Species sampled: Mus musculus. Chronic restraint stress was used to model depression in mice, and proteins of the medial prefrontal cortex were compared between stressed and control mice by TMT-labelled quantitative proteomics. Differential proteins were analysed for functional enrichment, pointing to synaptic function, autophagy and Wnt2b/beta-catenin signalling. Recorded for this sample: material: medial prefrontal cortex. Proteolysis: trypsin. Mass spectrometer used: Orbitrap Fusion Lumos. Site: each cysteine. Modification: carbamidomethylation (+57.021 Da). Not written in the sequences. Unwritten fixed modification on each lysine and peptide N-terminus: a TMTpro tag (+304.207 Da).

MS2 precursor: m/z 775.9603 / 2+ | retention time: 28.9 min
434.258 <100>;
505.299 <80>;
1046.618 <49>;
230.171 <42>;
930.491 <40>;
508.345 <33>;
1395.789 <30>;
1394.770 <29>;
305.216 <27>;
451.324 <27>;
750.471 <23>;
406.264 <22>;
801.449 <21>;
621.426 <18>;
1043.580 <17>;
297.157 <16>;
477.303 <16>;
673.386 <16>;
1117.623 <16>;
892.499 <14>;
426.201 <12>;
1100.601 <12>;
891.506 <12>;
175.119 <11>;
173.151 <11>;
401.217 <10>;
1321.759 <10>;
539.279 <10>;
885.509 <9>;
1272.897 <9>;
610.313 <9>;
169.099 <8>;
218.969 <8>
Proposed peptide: EAPAQELGK - 99%
Calculated mass: 1549.8961 Da; Precursor error: +6.4 ppm; Intensity explained: 70%; Bonds covered: 7 of 8; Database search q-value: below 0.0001; Source protein: Intermembrane lipid transfer protein VPS13A (Vps13a, Q5H8C4); Protein positions: 1536-1544; Measured neutral mass: 1549.906 Da; Order not shown by the fragments: P3-A4
Fragment matches: 451.324 -> y1, 508.345 -> y2, 621.426 -> y3, 750.471 -> y4, 1046.618 -> y7, 434.258 -> b1, 505.299 -> b2, 673.386 -> b4, 801.449 -> b5, 930.491 -> b6, 1043.580 -> b7, 1100.601 -> b8, 406.264 -> a1, 477.303 -> a2, 169.099 -> internal-AP, 297.157 -> internal-PAQ, 426.201 -> internal-PAQE, 305.216 -> intact tag